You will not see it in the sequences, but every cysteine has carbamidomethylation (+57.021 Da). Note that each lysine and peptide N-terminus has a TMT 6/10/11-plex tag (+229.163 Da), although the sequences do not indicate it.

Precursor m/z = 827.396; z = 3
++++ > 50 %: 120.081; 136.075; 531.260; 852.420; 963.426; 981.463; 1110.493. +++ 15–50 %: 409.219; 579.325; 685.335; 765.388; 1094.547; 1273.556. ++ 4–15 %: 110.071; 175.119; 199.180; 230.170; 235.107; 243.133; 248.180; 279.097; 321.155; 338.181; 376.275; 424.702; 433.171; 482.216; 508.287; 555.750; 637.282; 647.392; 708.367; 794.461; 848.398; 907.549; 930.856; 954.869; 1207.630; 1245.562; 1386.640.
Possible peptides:
- EGDPGYDFYLLESGEAVAYR (confidence 99%)
Modified residues: only the fixed ones
Chemical formula: C110[13C]4H163N24[15N]O37
Theoretical neutral mass: 2479.1746 Da
Intensity explained: 89%
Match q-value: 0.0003
From protein: cAMP-dependent protein kinase regulatory subunit (CTHT_0052350, G0SDM9)
Position in protein: 294-313
Species: Chaetomium thermophilum
Explained peaks: 175.119 -> y1, 338.181 -> y2, 409.219 -> y3, 508.287 -> y4, 579.325 -> y5, 708.367 -> y6, 765.388 -> y7, 852.420 -> y8, 981.463 -> y9, 1094.547 -> y10, 1207.630 -> y11, 531.260 -> b3, 685.335 -> b5, 848.398 -> b6, 963.426 -> b7, 1110.493 -> b8, 1273.556 -> b9, 1386.640 -> b10, 321.155 -> y2-NH3, 1245.562 -> a9, 235.107 -> int(AY), 243.133 -> int(LE), 279.097 -> int(YD), 433.171 -> int(DPGY), 120.081 -> F immonium, 136.075 -> Y immonium, 230.170 -> cleaved tag

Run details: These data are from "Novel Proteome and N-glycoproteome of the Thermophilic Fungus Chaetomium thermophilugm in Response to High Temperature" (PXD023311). The sample under study is from Thermochaetoides thermophila. The sample: strain: CGMCC 3.17990; material: mycelium; medium: CCM medium; time: 3 days growth; temperature: 30, 50 and 55 °C mixed in one TMT set; fraction: 4. Protease used: trypsin. Instrument: Q Exactive Plus, HCD.